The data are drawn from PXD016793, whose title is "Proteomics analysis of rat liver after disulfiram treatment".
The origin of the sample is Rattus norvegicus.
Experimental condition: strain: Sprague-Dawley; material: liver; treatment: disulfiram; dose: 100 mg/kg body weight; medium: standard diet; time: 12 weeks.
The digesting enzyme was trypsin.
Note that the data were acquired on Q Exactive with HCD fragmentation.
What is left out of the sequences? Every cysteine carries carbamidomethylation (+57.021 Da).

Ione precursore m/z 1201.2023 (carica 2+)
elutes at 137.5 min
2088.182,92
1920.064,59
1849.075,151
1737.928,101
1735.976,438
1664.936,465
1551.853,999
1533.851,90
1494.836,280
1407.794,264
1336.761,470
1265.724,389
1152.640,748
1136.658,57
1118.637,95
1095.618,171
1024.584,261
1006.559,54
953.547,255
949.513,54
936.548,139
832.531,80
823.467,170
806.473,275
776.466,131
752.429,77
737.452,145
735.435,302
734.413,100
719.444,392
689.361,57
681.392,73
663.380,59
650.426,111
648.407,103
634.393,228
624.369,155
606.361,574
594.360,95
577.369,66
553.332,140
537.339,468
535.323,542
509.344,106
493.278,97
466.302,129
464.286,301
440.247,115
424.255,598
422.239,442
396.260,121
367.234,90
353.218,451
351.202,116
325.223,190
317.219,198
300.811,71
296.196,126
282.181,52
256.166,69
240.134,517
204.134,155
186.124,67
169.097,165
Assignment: LSIPAALALGSAALGAAFATGLFLGK - near certain, 99%
Chemical formula: C113H185N27O30
Mass error: +5.0 ppm
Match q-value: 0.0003
Observed mass: 2400.390 Da
Order taken from the database: L1-I3, P4-A6, G25-K26
Fragment assignments:
2088.182,92 (y23)
1920.064,59 (n/a)
1849.075,151 (y20)
1737.928,101 (n/a)
1735.976,438 (y19)
1664.936,465 (y18)
1551.853,999 (y17)
1533.851,90 (y17-18)
1494.836,280 (y16)
1407.794,264 (y15)
1336.761,470 (y14)
1265.724,389 (y13)
1152.640,748 (y12)
1136.658,57 (b13)
1118.637,95 (n/a)
1095.618,171 (y11)
1024.584,261 (y10)
1006.559,54 (y10-18)
953.547,255 (y9)
949.513,54 (n/a)
936.548,139 (n/a)
832.531,80 (b9-18)
823.467,170 (n/a)
806.473,275 (y8)
776.466,131 (n/a)
752.429,77 (n/a)
737.452,145 (b8)
735.435,302 (y7)
734.413,100 (n/a)
719.444,392 (b8-18)
689.361,57 (n/a)
681.392,73 (n/a)
663.380,59 (n/a)
650.426,111 (n/a)
648.407,103 (b7-18)
634.393,228 (y6)
624.369,155 (y13-18(2+))
606.361,574 (n/a)
594.360,95 (n/a)
577.369,66 (y5)
553.332,140 (b6)
537.339,468 (internal PAALAL)
535.323,542 (b6-18)
509.344,106 (n/a)
493.278,97 (n/a)
466.302,129 (n/a)
464.286,301 (y4)
440.247,115 (n/a)
424.255,598 (internal PAALA)
422.239,442 (n/a)
396.260,121 (n/a)
367.234,90 (n/a)
353.218,451 (internal IPAA)
351.202,116 (n/a)
325.223,190 (n/a)
317.219,198 (y3)
300.811,71 (n/a)
296.196,126 (b3-18)
282.181,52 (internal IPA)
256.166,69 (internal AAL)
240.134,517 (internal PAA)
204.134,155 (y2)
186.124,67 (y2-18)
169.097,165 (internal PA)